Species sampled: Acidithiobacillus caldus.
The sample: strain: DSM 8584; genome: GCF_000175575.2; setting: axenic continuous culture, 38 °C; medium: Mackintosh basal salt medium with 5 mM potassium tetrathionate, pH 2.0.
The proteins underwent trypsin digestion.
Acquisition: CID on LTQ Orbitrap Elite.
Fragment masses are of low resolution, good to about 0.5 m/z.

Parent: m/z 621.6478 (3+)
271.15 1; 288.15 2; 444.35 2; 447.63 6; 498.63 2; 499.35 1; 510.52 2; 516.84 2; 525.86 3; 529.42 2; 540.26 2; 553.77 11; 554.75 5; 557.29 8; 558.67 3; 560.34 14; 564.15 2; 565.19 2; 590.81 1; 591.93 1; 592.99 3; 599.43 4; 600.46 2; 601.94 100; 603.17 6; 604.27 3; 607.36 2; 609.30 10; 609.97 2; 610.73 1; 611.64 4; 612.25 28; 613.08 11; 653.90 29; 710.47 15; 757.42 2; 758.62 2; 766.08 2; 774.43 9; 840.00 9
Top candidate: ALMQIAEPGQSQAPHER (probable)
Mods: none; Molecular formula: C78H127N25O26S; Monoisotopic mass: 1861.9105 Da; Explained intensity: 36%; Backbone bonds with an ion: 6 of 16; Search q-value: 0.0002; Protein match: Chaperone protein HscA homolog (hscA, A0A1E7YJM3); Protein positions: 2-18; Taxon: Acidithiobacillus caldus; Precursor neutral mass: 1861.922 Da
Ions assigned: 609.30 (y5), 553.77 (y10(2+)), 653.90 (y12(2+)), 710.47 (y13(2+)), 774.43 (y14(2+)), 516.84 (y14(3+)), 840.00 (y15(2+)), 560.34 (y15(3+)), 557.29 (b5), 540.26 (b5-NH3), 288.15 (a3)